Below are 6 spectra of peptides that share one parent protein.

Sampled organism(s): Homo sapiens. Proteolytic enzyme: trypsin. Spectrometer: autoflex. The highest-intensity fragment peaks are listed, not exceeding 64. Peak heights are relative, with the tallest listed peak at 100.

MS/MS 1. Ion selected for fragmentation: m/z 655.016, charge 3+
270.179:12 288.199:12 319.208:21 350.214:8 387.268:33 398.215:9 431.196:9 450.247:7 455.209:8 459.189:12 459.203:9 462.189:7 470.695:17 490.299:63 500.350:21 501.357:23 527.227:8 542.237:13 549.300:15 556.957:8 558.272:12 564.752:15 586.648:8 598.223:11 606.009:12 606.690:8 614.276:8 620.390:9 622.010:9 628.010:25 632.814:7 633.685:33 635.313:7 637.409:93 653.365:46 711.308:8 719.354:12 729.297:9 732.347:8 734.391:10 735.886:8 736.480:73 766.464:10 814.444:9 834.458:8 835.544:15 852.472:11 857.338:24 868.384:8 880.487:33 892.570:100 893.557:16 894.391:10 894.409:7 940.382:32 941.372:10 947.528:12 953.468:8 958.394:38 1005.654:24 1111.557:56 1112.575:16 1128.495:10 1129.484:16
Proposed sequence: M[Oxidation]LGHSADETIGVVHLVLR (prob. 99%)
Ions assigned:
  288.199 y2
  319.208 y5++
  350.214 int(VHL)
  387.268 y3
  455.209 b4
  459.203 int(DETI)
  470.695 b9-H2O++
  500.350 y4
  527.227 b10-H2O++
  542.237 b5
  549.300 y15+++
  564.752 b11++
  606.009 y17+++
  614.276 b12++
  620.390 y5-NH3
  633.685 parent-CH4SO+++
  637.409 y5
  732.347 b14++
  736.480 y6
  814.444 y15-H2O++
  835.544 y7
  857.338 b8
  892.570 y8
  894.391 b9-CH4SO
  940.382 b9-H2O
  958.394 b9
  1005.654 y9
  1128.495 b11
Likely interfering peptide: VVAC[Carbamidomethyl]NLYPFVK/2 at m/z 655.35, with b3 270.179, y4 490.299, y5 653.365, y7 880.487, y9 1111.557

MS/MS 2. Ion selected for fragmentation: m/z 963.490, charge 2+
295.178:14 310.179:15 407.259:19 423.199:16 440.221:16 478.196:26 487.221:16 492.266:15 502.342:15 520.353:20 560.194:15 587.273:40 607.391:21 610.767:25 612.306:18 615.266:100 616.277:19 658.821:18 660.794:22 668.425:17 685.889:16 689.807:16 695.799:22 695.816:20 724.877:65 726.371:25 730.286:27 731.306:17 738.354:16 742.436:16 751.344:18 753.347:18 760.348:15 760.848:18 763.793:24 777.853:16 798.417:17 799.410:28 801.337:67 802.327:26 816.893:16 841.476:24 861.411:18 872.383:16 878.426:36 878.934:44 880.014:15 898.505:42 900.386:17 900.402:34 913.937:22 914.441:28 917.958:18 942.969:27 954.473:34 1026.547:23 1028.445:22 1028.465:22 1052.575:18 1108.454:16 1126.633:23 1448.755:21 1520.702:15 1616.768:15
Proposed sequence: VAC[Carbamidomethyl]FHDAVQGYASLLFK (prob. 99%)
Ions assigned:
  407.259 y3
  423.199 int(HDAV)
  520.353 y4
  560.194 int(C[Carbamidomethyl]FHD)
  587.273 a5
  607.391 y5
  615.266 b5
  724.877 y13++
  730.286 b6
  751.344 b14-H2O++
  760.348 b14++
  760.848 b14++ isotope
  798.417 y14++
  801.337 b7
  816.893 b15++
  841.476 y7
  878.426 y15++
  878.934 y15++ isotope
  898.505 y8
  900.402 b8
  913.937 y16++
  914.441 y16++ isotope
  954.473 parent-H2O++
  1026.547 y9
  1028.465 b9
  1448.755 y13

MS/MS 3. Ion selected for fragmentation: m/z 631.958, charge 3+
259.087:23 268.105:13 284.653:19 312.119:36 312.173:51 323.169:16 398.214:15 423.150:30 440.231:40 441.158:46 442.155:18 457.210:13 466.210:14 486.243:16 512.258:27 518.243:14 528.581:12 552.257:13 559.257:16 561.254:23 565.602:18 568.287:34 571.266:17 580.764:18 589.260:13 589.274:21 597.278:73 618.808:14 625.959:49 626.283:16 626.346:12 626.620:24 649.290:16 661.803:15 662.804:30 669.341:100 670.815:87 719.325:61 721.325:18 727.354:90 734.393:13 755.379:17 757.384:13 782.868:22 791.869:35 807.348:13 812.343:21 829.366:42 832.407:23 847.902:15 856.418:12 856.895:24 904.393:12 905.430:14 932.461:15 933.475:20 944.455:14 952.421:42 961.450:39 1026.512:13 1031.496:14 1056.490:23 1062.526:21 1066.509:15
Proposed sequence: [Gln->pyro-Glu]-QAEELFHNLC[Carbamidomethyl]TQQHR (prob. 99%)
Ions assigned:
  284.653 y4++
  312.119 b3
  312.173 y2
  398.214 int(LFH)
  423.150 b4-H2O
  440.231 y3
  441.158 b4
  512.258 int(LFHN)
  568.287 y4
  571.266 y13+++
  597.278 y9++
  625.959 parent-H2O+++
  626.283 parent-NH3+++
  626.620 parent-NH3+++ isotope
  661.803 y10-H2O++
  669.341 y5
  670.815 y10++
  727.354 y11++
  782.868 y12-H2O++
  791.869 y12++
  812.343 y6-NH3
  829.366 y6
  847.902 y13-NH3++
  856.418 y13++
  952.421 b8
  1056.490 y8

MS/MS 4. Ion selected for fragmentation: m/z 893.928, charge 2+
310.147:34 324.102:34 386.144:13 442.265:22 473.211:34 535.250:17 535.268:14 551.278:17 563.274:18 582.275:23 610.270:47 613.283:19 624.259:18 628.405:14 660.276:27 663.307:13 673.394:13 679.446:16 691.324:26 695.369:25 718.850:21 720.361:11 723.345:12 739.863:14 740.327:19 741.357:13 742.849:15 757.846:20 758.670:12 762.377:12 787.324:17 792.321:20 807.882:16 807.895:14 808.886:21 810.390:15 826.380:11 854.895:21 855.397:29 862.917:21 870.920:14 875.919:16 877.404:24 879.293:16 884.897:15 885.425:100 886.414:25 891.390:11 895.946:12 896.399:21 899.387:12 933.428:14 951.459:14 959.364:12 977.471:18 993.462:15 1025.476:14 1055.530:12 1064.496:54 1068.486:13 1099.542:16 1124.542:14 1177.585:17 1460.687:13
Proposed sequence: ATHYHLSSQVQEMAGK (prob. 99%)
Ions assigned:
  310.147 b3
  473.211 b4
  535.250 y5
  582.275 a5
  610.270 b5
  663.307 y6
  691.324 b12++
  723.345 b6
  762.377 y7
  807.882 y14++
  810.390 b7
  977.471 y9
  1025.476 b9
  1064.496 y10
  1124.542 b10
  1177.585 y11
  1460.687 y13-NH3

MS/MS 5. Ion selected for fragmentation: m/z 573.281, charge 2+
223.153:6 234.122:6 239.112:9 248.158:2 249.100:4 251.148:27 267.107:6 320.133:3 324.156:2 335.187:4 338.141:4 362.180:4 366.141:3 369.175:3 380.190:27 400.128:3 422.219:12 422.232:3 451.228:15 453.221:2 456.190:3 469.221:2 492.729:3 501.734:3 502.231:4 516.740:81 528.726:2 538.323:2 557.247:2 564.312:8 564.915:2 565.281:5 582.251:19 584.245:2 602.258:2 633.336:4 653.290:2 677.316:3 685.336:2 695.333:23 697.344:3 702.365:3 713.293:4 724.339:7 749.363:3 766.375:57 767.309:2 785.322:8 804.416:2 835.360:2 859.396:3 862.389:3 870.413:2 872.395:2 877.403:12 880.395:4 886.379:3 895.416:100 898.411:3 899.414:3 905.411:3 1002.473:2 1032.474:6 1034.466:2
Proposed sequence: LHEAIC[Carbamidomethyl]SSTK (prob. 99%)
Ions assigned:
  223.153 a2
  239.112 int(HE-CO)
  248.158 y2
  251.148 b2
  267.107 int(HE)
  320.133 int(HEA-H2O)
  335.187 y3
  338.141 int(HEA)
  362.180 b3-H2O
  380.190 b3
  422.219 y4
  451.228 b4
  516.740 y9++
  564.312 b5
  582.251 y5
  677.316 y6-H2O
  695.333 y6
  724.339 b6
  766.375 y7
  870.413 a8
  877.403 y8-H2O
  880.395 b8-H2O
  895.416 y8
  898.411 b8
  899.414 b8 isotope
  1032.474 y9

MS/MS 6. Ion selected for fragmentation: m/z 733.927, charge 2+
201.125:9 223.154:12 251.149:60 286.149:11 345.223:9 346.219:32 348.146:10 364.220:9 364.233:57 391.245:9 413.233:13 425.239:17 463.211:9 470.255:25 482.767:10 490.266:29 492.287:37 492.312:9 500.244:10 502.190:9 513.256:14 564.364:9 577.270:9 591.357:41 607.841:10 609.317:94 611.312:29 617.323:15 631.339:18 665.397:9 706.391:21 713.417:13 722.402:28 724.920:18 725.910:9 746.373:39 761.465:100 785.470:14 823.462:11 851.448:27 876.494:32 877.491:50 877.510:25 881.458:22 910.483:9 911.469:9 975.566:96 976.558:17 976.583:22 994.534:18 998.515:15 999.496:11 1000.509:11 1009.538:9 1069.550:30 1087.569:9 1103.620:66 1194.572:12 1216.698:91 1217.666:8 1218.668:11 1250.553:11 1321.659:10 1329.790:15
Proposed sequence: HLIQVDFGVLAVR (prob. 99%)
Ions assigned:
  223.154 a2
  251.149 b2
  345.223 y3
  346.219 b3-H2O
  364.233 b3
  492.287 b4
  591.357 b5
  665.397 y12++
  706.391 b6
  724.920 parent-H2O++
  761.465 y7
  876.494 y8
  910.483 b8
  975.566 y9
  1009.538 b9
  1103.620 y10
  1216.698 y11
  1329.790 y12

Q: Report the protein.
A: E3 ubiquitin-protein ligase RNF213 (RNF213, Q63HN8).